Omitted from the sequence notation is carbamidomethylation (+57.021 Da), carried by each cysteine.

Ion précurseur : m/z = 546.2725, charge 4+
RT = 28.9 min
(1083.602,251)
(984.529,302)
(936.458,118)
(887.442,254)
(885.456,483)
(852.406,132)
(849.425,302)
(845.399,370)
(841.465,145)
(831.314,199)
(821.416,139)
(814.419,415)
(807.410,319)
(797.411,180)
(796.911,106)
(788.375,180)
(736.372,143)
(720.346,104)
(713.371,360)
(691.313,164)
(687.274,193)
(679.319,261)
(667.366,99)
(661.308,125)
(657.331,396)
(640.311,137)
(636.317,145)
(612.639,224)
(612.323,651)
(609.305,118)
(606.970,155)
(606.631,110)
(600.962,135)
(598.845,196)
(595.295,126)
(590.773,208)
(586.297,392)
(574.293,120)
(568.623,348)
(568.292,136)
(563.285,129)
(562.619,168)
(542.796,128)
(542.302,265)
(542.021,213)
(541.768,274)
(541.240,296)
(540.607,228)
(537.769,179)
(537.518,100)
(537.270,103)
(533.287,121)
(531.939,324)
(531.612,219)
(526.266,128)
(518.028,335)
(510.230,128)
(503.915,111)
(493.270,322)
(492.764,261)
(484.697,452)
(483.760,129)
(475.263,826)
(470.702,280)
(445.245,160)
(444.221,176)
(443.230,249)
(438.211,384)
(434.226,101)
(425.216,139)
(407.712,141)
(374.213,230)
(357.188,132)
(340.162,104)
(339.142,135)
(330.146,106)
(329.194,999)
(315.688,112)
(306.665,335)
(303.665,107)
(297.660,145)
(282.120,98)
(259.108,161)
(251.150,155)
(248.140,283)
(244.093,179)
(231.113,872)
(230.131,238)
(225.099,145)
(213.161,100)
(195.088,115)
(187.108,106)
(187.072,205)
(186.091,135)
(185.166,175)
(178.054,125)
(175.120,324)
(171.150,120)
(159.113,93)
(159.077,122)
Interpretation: QFADQDSGHLVVATTHTQAR, 0.99
Formula: C92H144N30O32 | Error: +2.1 ppm | Share of listed intensity explained: 55% | Bonds covered: 16 of 19 | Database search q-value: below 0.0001 | Precursor neutral mass: 2181.061 Da | Residues whose order the peaks leave open: Q1-F2, S7-G8, Q18-A19
Peak identities:
y1	175.120
y3	374.213
y4	475.263
y5	612.323
y5++	306.665
y6	713.371
y6++	357.188
y7	814.419
y7++	407.712
y8	885.456
y8++	443.230
y9	984.529
y9++	492.764
y10	1083.602
y10++	542.302
y11++	598.845
y12++	667.366
y12+++	445.245
y14+++	493.270
y15++	796.911
y15+++	531.612
y16+++	574.293
y17+++	612.639
y18+++	636.317
y5-NH3	595.295
y5-H2O++	297.660
y8-H2O++	434.226
y9-H2O++	483.760
y10-H2O++	533.287
b2-NH3	259.108
b3-NH3	330.146
b6-H2O	687.274
b8-H2O	831.314
b9-H2O++	484.697
b10-H2O++	541.240
b11-H2O++	590.773
b12-H2O++	640.311
b16-H2O++	845.399
a2	248.140
precursor-H2O++++	541.768
precursor-NH3++++	542.021
internal AD-CO	159.077
internal LV-CO	185.166
internal AD	187.072
internal GH	195.088
internal LV	213.161
internal DQ	244.093
internal HL	251.150
internal SGH	282.120
internal TTH	340.162
internal HTQA	438.211
y15++ 13C	797.411

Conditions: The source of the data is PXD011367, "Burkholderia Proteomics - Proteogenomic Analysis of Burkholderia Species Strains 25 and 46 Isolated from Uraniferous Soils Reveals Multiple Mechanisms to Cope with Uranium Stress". Taxon: Burkholderia sp. H5.7(2011). enzyme=trypsin. Instrument = Q Exactive.